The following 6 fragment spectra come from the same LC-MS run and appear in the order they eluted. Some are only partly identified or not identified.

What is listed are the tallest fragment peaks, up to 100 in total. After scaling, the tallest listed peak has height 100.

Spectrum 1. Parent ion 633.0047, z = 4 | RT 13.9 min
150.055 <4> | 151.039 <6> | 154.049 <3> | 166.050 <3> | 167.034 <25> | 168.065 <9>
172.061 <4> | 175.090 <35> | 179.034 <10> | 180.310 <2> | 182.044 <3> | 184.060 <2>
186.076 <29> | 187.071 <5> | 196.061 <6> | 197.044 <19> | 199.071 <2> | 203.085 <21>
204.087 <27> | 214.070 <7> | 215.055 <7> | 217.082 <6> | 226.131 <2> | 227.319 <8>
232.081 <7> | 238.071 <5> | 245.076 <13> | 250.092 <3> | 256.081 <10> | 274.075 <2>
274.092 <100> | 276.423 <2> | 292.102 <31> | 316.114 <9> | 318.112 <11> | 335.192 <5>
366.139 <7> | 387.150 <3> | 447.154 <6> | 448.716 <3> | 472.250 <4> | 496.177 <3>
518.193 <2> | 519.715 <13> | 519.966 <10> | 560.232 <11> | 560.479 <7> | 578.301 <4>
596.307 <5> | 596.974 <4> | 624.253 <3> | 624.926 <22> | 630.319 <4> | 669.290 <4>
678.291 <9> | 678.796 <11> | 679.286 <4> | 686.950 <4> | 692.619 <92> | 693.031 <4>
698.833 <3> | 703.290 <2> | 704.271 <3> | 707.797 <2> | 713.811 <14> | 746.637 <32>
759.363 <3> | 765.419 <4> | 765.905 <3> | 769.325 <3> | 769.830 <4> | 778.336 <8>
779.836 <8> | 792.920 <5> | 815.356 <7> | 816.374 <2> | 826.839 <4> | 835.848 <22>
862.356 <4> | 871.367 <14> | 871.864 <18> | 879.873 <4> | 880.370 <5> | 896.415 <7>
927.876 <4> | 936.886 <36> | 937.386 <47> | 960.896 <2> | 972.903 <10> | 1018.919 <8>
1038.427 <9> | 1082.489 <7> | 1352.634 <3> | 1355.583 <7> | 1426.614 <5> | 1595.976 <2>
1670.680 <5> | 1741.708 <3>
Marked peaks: {"335.19": "y3", "472.25": "y4", "630.32": "y6", "759.36": "y7", "896.42": "y8", "448.72": "y8^2+", "1082.49": "y10", "1355.58": "y13", "678.29": "y13^2+", "1426.61": "y14", "713.81": "y14^2+", "778.34": "y15^2+", "1670.68": "y16", "835.85": "y16^2+", "1741.71": "y17", "871.37": "y17^2+", "203.09": "b2", "318.11": "b3", "447.15": "b4", "518.19": "b5", "669.29": "y13-18^2+", "769.33": "y15-18^2+", "769.83": "y15-17^2+", "826.84": "y16-18^2+", "862.36": "y17-18^2+", "175.09": "a2", "168.07": "HexNAc-2H2O oxonium", "186.08": "HexNAc-H2O oxonium", "204.09": "HexNAc oxonium", "274.09": "NeuAc-H2O oxonium", "292.10": "NeuAc oxonium", "366.14": "HexHexNAc oxonium", "519.72": "Y1^4+", "624.93": "Y0^3+", "692.62": "Y1^3+", "936.89": "Y0^2+", "1038.43": "Y1^2+", "187.07": "int. AD", "199.07": "int. SE-18", "217.08": "int. SE", "245.08": "int. DE", "316.11": "int. ADE", "387.15": "int. ADEA", "519.97": "Y1^4+ iso1", "678.80": "y13^2+ iso1", "871.86": "y17^2+ iso1", "937.39": "Y0^2+ iso1"}
Candidates, best first:
#1 MADEAGSEADHEGTHSTK and O-linked sugar of composition HexNAc1Hex1NeuAc1 (+656.228 Da), position not fixed by the fragments (90%)

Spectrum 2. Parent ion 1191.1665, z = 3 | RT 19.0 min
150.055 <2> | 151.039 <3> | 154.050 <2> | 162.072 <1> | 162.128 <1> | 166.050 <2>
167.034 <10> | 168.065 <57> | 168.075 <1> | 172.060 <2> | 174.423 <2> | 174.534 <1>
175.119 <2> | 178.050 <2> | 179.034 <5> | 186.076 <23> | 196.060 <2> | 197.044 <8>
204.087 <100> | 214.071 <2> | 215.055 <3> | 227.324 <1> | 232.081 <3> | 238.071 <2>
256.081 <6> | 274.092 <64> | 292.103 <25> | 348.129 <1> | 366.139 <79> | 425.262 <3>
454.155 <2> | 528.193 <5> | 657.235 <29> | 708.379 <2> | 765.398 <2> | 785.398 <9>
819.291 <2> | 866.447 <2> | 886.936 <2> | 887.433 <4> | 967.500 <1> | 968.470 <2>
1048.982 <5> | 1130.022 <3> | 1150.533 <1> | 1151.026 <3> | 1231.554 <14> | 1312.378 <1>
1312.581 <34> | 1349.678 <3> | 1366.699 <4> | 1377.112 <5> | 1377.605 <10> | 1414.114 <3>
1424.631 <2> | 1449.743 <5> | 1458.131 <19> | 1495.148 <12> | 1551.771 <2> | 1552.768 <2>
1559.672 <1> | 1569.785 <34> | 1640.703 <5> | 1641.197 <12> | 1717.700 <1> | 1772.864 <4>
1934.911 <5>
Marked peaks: {"175.12": "y1", "425.26": "y3", "708.38": "y6", "765.40": "y7", "866.45": "y8", "967.50": "y9", "168.07": "HexNAc-2H2O oxonium", "186.08": "HexNAc-H2O oxonium", "204.09": "HexNAc oxonium", "274.09": "NeuAc-H2O oxonium", "292.10": "NeuAc oxonium", "366.14": "HexHexNAc oxonium", "528.19": "Hex2HexNAc oxonium", "657.24": "HexHexNAcNeuAc oxonium", "785.40": "Y1^2+", "886.94": "Y2^2+", "1048.98": "Y4^2+", "1130.02": "Y5^2+", "1366.70": "Y0", "1569.79": "Y1", "1772.86": "Y2", "1934.91": "Y3", "887.43": "Y2^2+ iso1"}
Candidates, best first:
#1 VVN[+2204.7724]STTGPGEHLR (90%)
Precursor error: +1.4 ppm | Cleavages seen: 6 of 12

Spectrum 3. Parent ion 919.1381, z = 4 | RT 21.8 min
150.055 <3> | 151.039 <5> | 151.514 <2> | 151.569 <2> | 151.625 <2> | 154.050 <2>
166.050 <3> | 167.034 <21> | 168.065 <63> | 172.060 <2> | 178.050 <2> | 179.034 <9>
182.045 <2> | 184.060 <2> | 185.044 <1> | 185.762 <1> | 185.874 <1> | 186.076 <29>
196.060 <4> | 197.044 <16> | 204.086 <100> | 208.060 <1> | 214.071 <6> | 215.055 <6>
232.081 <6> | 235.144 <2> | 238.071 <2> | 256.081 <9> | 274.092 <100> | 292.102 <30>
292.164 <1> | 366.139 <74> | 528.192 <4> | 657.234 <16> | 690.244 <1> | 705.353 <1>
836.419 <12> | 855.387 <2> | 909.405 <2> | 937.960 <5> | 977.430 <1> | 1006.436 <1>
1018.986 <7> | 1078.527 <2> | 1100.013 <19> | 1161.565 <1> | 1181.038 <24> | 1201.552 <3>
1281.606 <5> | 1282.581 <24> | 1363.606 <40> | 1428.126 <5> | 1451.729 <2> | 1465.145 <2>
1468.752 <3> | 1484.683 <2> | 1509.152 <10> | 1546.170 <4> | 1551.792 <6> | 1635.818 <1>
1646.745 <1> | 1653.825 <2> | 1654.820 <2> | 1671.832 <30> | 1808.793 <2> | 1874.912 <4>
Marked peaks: -
Candidates, best first: none found

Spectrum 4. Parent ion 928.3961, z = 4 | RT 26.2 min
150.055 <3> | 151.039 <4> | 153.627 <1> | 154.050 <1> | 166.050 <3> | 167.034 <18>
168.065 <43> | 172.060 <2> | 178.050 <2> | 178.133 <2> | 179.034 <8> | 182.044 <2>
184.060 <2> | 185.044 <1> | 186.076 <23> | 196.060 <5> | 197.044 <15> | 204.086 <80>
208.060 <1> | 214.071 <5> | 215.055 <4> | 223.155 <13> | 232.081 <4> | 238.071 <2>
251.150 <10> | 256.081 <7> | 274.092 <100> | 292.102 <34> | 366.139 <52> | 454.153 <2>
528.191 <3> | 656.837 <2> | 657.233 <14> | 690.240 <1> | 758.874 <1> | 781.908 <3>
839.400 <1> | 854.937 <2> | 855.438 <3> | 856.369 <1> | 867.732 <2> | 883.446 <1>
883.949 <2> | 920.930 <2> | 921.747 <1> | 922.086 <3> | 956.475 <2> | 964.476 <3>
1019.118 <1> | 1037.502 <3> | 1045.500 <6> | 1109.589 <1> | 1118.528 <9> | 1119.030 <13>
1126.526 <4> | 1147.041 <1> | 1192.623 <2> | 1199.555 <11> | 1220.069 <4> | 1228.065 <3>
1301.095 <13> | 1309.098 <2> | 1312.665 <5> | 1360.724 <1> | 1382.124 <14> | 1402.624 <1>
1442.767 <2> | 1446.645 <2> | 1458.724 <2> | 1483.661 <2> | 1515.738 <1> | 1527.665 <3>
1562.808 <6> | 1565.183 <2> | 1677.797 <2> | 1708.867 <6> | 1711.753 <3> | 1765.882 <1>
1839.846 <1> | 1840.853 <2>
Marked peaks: -
Candidates, best first: none found

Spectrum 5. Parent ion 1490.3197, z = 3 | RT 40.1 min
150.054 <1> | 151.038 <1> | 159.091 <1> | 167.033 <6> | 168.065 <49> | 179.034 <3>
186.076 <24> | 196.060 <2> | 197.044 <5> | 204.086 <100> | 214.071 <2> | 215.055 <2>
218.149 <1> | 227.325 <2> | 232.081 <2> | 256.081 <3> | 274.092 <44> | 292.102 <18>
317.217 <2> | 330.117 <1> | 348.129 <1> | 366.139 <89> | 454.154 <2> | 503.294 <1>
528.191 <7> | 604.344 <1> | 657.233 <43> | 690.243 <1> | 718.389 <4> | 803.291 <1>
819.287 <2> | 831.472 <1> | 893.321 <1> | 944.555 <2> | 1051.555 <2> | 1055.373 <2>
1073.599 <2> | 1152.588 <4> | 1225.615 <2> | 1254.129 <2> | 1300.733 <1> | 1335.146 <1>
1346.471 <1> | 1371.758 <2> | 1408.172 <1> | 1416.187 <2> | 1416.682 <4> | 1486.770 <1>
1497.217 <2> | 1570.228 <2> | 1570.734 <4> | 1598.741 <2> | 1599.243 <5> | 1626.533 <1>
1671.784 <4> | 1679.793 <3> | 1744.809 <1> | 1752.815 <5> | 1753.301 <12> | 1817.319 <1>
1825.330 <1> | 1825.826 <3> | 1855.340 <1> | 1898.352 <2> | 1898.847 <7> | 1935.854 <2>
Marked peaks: {"218.15": "y2", "317.22": "y3", "503.29": "y4", "604.34": "y5", "718.39": "y6", "831.47": "y7", "944.56": "y8", "1073.60": "y9", "1300.73": "y11", "1371.76": "y12", "1486.77": "y13", "168.07": "HexNAc-2H2O oxonium", "186.08": "HexNAc-H2O oxonium", "204.09": "HexNAc oxonium", "274.09": "NeuAc-H2O oxonium", "292.10": "NeuAc oxonium", "366.14": "HexHexNAc oxonium", "528.19": "Hex2HexNAc oxonium", "657.23": "HexHexNAcNeuAc oxonium", "1152.59": "Y1^2+", "1225.62": "Y1+Fuc^2+", "1254.13": "Y2^2+", "1335.15": "Y3^2+", "1416.19": "Y4^2+", "1497.22": "Y5^2+", "159.09": "imm(W)", "1416.68": "Y4^2+ iso1"}
Candidates, best first:
#1 VLSNNSDANLELINTWVAK plus an N-glycan near 2368 Da; its composition is open (90%)

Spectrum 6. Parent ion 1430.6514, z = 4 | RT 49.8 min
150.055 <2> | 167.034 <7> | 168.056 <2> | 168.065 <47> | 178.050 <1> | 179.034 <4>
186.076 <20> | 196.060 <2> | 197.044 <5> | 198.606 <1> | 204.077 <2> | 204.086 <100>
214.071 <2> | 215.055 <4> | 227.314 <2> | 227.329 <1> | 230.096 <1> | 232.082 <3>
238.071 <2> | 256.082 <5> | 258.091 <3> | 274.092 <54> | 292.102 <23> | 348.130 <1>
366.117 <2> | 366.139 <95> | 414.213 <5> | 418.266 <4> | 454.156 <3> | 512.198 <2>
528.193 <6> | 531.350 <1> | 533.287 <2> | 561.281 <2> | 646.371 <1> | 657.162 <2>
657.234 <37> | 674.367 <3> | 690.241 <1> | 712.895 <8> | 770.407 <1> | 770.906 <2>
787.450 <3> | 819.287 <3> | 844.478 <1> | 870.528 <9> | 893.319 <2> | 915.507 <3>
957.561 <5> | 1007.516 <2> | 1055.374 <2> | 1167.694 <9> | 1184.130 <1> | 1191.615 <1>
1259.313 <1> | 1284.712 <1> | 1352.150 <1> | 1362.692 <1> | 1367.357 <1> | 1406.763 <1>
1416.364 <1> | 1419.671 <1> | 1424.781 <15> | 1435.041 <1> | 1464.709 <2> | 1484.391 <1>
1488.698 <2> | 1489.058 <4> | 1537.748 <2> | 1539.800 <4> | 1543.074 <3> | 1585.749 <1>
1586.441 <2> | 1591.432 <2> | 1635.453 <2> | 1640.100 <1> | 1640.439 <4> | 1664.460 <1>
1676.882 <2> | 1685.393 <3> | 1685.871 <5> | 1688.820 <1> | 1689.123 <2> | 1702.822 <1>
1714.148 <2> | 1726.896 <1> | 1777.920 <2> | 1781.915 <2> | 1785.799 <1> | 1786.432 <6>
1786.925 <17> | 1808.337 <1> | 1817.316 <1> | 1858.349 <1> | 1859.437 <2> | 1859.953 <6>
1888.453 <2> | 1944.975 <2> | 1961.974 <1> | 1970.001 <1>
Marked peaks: {"418.27": "y4", "531.35": "y5", "870.53": "y8", "957.56": "y9", "1167.69": "y11", "1424.78": "y13", "712.90": "y13^2+", "1539.80": "y14", "770.41": "y14^2+", "414.21": "b3", "561.28": "b4", "674.37": "b5", "787.45": "b6", "844.48": "b7", "915.51": "b8", "1944.98": "b17", "1406.76": "y13-18", "198.61": "b3-18^2+", "533.29": "a4", "646.37": "a5", "168.07": "HexNAc-2H2O oxonium", "186.08": "HexNAc-H2O oxonium", "204.09": "HexNAc oxonium", "274.09": "NeuAc-H2O oxonium", "292.10": "NeuAc oxonium", "366.14": "HexHexNAc oxonium", "512.20": "HexHexNAcFuc oxonium", "528.19": "Hex2HexNAc oxonium", "657.23": "HexHexNAcNeuAc oxonium", "1786.43": "Y1^2+", "1859.44": "Y1+Fuc^2+", "230.10": "int. PC[+57.0215]-28", "258.09": "int. PC[+57.0215]", "770.91": "y14^2+ iso1", "1786.93": "Y1^2+ iso1", "1859.95": "Y1+Fuc^2+ iso1"}
Candidates, best first:
#1 LYHFLLGAWSLN[+2350.8304]ATELDPC[+57.0215]PLSPELLGLTK (90%)
Precursor error: -1.1 ppm | Cleavages seen: 13 of 29

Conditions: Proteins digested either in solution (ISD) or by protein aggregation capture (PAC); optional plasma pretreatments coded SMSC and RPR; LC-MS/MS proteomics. The sample: material: plasma. The digestion used trypsin. Fragmentation technique: HCD.